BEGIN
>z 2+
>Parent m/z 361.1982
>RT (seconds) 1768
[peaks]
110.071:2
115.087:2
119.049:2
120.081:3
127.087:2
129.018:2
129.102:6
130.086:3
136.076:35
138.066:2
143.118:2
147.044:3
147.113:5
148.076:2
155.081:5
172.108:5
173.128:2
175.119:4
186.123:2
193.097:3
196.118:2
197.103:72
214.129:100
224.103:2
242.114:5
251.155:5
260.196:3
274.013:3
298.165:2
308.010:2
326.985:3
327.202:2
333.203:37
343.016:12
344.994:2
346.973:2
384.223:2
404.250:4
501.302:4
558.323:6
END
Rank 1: YGPGSLK
Posterior probability: 99%
Modifications: none | Molecular formula: C33H52N8O10 | Precursor mass error: +1.7 ppm | Intensity explained: 21% | Backbone bonds with an ion: 5 of 6 | Observed mass: 720.382 Da
Ions assigned:
- y1-H2O, 129.10
- y1-NH3, 130.09
- imm Y, 136.08
- y1, 147.11
- a2, 193.10
- y5 2+, 251.16
- y2, 260.20
- y4, 404.25
- y5, 501.30
- y6, 558.32

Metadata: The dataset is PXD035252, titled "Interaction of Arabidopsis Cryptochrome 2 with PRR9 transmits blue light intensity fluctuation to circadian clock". Source organism: Arabidopsis thaliana. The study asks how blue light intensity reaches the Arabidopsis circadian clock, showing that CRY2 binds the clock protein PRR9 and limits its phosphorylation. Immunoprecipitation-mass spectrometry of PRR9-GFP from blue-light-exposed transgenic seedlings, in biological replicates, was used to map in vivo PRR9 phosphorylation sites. Digestion was done with trypsin. Instrument: Orbitrap Fusion Lumos, HCD.